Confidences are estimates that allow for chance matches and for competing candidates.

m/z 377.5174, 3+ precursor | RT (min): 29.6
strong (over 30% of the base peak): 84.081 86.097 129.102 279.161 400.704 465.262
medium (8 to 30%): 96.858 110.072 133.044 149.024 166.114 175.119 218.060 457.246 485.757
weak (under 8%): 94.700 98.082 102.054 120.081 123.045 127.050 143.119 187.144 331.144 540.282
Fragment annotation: 175.119 is y1 +R | 166.114 is y2^2 +R | 279.161 is y4^2 +PE | 400.704 is y7^2 +AGD | 457.246 is y8^2 +I | 485.757 is y9^2 +G | 218.060 is b2 +C[Carbamidomethyl]G | 331.144 is b3 +I | 133.044 is a1 | 86.097 is imm. L/I | 102.054 is imm. E
Suggested sequence: C[Carbamidomethyl]GIAGDPERR - 0.99
Modified residues: carbamidomethylation on C1 | Calculated monoisotopic mass: 1129.5298 Da | Share of listed intensity explained: 58% | Backbone bonds with an ion: 6 of 9 | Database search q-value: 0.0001 | Measured neutral mass: 1129.530 Da

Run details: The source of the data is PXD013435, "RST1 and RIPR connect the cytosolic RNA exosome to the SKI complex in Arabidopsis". The specimen is from Arabidopsis thaliana. Digestion: trypsin. The mass spectrometer was Q Exactive.